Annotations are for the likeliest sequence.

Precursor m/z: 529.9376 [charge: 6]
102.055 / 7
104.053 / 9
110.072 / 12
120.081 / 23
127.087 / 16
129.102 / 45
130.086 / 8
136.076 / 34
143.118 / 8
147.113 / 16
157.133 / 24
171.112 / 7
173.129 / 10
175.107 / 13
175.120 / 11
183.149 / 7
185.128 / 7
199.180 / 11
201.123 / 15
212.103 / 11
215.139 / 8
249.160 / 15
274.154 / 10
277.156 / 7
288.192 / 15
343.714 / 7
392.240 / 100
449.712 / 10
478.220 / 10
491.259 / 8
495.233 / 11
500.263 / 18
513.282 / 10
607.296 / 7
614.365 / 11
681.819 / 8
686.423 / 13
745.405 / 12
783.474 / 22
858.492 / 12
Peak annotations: {"147.113": "y1+", "607.296": "y5+", "449.712": "y8++", "185.128": "b2+", "129.102": "y1-H2O+", "130.086": "y1-NH3+", "157.133": "a2+", "513.282": "internal HVYL", "102.055": "imm(E)", "104.053": "imm(M)", "110.072": "imm(H)", "136.076": "imm(Y)"}
Best hit: ALSDHHVYLEGTLLK[Carbamidomethyl]PNMVTPGHAC[Carbamidomethyl]TQK
Confidence: 0.10
Other contenders: ALSDH[Carbamidomethyl]HVYLEGTLLKPNMVTPGHAC[Carbamidomethyl]TQK (prob. 0.05); ALSDHH[Carbamidomethyl]VYLEGTLLKPNMVTPGHAC[Carbamidomethyl]TQK (prob. 0.05); ALSDHHVYLEGTLLKPNMVTPGH[Carbamidomethyl]AC[Carbamidomethyl]TQK (prob. 0.05); other (prob. 0.75)
Positional isomers that this scan does not fully resolve.

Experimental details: This one is from Mus musculus. Recorded for this sample: genotype: wild type; material: skeletal muscle; extract: integral membrane fraction (carbonate-extracted); time: adult. Proteolysis: trypsin.